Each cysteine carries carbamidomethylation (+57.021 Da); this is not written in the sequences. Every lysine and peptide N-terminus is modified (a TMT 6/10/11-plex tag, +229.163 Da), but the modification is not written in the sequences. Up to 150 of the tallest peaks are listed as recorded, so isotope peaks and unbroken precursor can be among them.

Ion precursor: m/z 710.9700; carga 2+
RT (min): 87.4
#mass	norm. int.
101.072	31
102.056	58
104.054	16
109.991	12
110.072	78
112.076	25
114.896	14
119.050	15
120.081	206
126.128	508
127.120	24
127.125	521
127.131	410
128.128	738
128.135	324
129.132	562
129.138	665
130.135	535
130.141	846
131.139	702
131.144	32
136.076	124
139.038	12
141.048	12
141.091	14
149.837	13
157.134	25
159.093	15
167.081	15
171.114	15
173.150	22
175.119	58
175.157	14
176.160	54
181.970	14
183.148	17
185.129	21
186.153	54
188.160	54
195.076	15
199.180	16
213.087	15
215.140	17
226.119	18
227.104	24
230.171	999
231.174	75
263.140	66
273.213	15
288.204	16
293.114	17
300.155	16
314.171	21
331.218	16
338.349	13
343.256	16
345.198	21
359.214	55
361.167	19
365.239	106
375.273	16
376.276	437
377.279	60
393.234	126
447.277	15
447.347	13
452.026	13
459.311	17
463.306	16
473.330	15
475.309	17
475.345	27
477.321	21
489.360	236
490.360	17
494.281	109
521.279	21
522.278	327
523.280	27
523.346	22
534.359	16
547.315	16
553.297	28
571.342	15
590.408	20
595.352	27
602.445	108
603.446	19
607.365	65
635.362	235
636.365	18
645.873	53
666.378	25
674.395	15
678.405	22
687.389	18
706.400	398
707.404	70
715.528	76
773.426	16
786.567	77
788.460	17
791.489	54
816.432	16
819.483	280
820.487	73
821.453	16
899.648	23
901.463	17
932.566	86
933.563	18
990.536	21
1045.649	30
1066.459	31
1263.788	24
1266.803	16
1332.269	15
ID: YELALILK (probable, 90%)
Mods: only the fixed ones
Elemental formula: C63[13C]8H119N11[15N]2O16
Error: +10.4 ppm
Explained intensity: 85%
Cleavages seen: 7 of 7
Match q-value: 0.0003
Order not shown by the fragments: none
Fragment ions:
* 102.056 = imm(E)
* 126.128 = reporter
* 127.120 = reporter
* 127.125 = reporter
* 127.131 = reporter
* 128.128 = reporter
* 128.135 = reporter
* 129.132 = reporter
* 129.138 = reporter
* 130.135 = reporter
* 130.141 = reporter
* 131.139 = reporter
* 131.144 = reporter
* 136.076 = imm(Y)
* 157.134 = int. LA-CO
* 185.129 = int. LA
* 230.171 = whole tag
* 231.174 = whole tag 13C
* 314.171 = int. ELA
* 365.239 = a1+
* 376.276 = y1+
* 377.279 = y1+ 13C
* 393.234 = b1+
* 489.360 = y2+
* 490.360 = y2+ 13C
* 494.281 = a2+
* 522.278 = b2+
* 523.280 = b2+ 13C
* 602.445 = y3+
* 603.446 = y3+ 13C
* 607.365 = a3+
* 635.362 = b3+
* 636.365 = b3+ 13C
* 678.405 = a4+
* 706.400 = b4+
* 707.404 = b4+ 13C
* 715.528 = y4+
* 786.567 = y5+
* 791.489 = a5+
* 819.483 = b5+
* 820.487 = b5+ 13C
* 899.648 = y6+
* 932.566 = b6+
* 933.563 = b6+ 13C
* 1045.649 = b7+

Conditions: The origin of the sample is Mus musculus. Conditions of this sample: material: skeletal muscle. Peptides were produced with trypsin as the protease. Data acquired on Q Exactive HF.